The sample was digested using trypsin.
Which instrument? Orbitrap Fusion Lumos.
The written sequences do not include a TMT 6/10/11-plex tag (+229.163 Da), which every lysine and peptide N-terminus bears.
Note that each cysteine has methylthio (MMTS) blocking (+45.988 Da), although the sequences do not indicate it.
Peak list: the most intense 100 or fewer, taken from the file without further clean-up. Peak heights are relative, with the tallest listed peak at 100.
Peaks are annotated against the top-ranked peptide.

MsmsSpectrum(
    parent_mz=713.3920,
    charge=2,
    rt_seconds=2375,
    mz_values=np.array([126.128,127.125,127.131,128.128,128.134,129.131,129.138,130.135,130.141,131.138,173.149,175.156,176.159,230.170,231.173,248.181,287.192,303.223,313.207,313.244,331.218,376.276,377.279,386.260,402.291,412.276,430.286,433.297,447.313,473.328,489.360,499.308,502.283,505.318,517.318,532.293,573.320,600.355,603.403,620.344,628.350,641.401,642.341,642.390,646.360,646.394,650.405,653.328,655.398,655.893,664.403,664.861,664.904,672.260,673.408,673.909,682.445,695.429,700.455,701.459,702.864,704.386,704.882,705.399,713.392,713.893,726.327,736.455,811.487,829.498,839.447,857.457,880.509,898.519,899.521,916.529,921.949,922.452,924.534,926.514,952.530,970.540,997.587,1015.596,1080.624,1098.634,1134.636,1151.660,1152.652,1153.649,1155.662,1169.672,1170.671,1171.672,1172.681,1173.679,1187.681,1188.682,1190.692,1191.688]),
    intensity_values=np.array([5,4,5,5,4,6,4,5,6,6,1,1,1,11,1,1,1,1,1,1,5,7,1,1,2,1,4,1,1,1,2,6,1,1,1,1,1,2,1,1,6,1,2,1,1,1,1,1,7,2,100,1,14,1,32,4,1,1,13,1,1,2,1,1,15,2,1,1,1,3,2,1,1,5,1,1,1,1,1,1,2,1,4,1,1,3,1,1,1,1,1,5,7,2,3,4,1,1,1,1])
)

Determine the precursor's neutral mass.
Evaluating 2 × (m/z − 1.00728) gives 1424.769 Da.

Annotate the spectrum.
{"376.276": "y1", "489.360": "y2", "603.403": "y3", "700.455": "y4", "829.498": "y5", "331.218": "b1", "430.286": "b2", "726.327": "b4", "682.445": "y4-18", "811.487": "y5-18", "898.519": "y6-98", "997.587": "y7-98", "412.276": "b2-18", "499.308": "b3-98", "628.350": "b4-98", "839.447": "b6-98", "952.530": "b7-98", "303.223": "a1", "402.291": "a2", "664.403": "precursor-98^2", "704.386": "precursor-18^2", "713.392": "precursor^2", "230.170": "intact tag", "126.128": "tag reporter", "127.125": "tag reporter", "127.131": "tag reporter", "128.128": "tag reporter", "128.134": "tag reporter", "129.131": "tag reporter", "129.138": "tag reporter", "130.135": "tag reporter", "130.141": "tag reporter", "131.138": "tag reporter", "231.173": "intact tag iso1", "377.279": "y1 iso1", "664.904": "precursor-98^2 iso1", "701.459": "y4 iso1", "704.882": "precursor-18^2 iso1", "713.893": "precursor^2 iso1", "899.521": "y6-98 iso1"}

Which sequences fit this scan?
  TVS(ph)EPNLK - 0.99

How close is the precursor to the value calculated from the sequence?
That is an error of +0.9 ppm, since the calculated m/z is 713.3914.

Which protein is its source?
Histone deacetylase 7 (Hdac7, Q8C2B3), residues 176 to 183 (other genes whose proteins hold it: 1).

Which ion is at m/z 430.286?
The signal at m/z 430.286 is annotated b2: the first 2 residues (TV), charge 1+.